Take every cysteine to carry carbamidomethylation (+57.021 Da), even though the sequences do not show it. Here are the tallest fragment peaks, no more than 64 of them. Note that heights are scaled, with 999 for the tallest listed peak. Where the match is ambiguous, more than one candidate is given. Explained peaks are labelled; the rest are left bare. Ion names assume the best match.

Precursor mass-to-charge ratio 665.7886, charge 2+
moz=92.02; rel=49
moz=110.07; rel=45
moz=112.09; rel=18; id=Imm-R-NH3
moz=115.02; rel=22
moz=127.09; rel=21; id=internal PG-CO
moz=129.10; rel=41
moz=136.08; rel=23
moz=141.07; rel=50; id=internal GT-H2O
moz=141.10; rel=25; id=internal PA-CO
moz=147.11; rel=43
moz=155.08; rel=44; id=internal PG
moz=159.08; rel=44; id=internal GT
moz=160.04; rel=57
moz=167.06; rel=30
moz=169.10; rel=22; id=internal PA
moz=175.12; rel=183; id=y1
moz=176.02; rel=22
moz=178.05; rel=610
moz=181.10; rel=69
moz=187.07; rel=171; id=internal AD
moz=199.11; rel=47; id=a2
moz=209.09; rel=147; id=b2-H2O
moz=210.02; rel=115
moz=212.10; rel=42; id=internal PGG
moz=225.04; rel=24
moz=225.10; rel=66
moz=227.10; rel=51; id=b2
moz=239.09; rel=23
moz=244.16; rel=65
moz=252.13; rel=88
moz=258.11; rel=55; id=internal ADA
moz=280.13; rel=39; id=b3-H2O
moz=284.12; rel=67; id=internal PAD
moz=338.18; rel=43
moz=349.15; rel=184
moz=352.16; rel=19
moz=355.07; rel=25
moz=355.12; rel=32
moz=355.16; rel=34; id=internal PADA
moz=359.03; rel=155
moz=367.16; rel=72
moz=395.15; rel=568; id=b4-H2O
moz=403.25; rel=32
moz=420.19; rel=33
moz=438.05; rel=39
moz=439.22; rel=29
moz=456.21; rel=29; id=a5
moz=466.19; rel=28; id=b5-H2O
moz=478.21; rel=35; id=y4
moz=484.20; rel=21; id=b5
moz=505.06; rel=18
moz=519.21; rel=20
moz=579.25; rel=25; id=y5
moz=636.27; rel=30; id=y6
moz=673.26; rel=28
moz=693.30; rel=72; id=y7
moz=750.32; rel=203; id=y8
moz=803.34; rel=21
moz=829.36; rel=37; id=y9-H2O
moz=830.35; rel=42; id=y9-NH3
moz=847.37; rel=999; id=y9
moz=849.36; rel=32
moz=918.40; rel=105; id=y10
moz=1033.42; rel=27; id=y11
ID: EPADAPGGGTGMDR
Estimated confidence: firm, 99%
Elemental formula: C52H83N17O22S; Mass error: +0.5 ppm; Intensity explained: 60%; Bond coverage: 10 of 13; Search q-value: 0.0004; Neutral mass: 1329.563 Da

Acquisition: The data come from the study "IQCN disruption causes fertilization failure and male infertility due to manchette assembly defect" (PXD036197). The material is from Mus musculus. Conditions of this sample: strain: C57BL/6J; material: testis; time: 8 weeks of age; extract: calmodulin immunoprecipitation eluate. The protease here was trypsin. Spectra were acquired on Q Exactive HF. The software merged each recognised isotope cluster into one peak at charge 1.